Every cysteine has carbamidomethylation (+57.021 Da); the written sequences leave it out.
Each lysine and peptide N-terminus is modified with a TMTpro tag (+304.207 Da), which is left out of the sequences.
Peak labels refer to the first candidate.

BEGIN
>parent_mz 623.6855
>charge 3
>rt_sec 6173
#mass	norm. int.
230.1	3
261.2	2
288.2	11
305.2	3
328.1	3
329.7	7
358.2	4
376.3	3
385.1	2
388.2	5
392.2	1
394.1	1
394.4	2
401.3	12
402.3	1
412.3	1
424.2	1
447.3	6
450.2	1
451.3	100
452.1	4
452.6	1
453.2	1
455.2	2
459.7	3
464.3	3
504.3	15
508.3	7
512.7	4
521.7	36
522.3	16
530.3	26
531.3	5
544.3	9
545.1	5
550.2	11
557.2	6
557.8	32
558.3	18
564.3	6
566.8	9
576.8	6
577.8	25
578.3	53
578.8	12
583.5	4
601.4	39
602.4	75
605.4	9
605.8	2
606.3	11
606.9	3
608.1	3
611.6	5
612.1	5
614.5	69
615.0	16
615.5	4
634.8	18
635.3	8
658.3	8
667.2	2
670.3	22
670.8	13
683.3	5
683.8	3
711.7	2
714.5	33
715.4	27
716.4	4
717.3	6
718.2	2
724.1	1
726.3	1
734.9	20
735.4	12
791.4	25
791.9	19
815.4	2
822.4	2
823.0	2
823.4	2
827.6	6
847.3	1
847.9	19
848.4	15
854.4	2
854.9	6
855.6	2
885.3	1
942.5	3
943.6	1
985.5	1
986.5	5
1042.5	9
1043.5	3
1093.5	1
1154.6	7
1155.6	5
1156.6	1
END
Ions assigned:
y5 or b4	601.4
b9^2+	521.7
y6	714.5
y4	530.3
y10^2+	577.8
b14^2+	791.4
b12^2+	670.3
b13^2+	734.9
b15^2+	847.9
y12^2+ or b11^2+	634.8
b3	504.3
y3	401.3
y2	288.2
y11^2+	606.3
b9	1042.5
b5	658.3
y10	1154.6
b2	447.3
y7	827.6
y4 isotope	531.3
y13^2+	683.3
b1	376.3
b8^2+	464.3
y8	942.5
b9 isotope	1043.5
y3 isotope	402.3
y8 isotope	943.6
Matches:
1) AAGPGGPDDLLAELLR, 99%
Modifications: only the fixed ones
Calculated mass: 1868.0328 Da
Mass error: +1.0 ppm
Backbone bonds with an ion: 12 of 15
Organism: Streptomyces formicae
Measured neutral mass: 1868.035 Da
Residues the ladder does not order: P4-G5, P7-D8, L11-A12

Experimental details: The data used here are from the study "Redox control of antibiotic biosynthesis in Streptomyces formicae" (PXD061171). Sample species: Streptomyces formicae. Conditions of this sample: material: whole-cell biomass; medium: SFM agar; time: 5 days growth. Digestion was done with trypsin. These are CID spectra acquired on Orbitrap Eclipse. Low-resolution MS/MS; allow 0.5 m/z on fragment masses.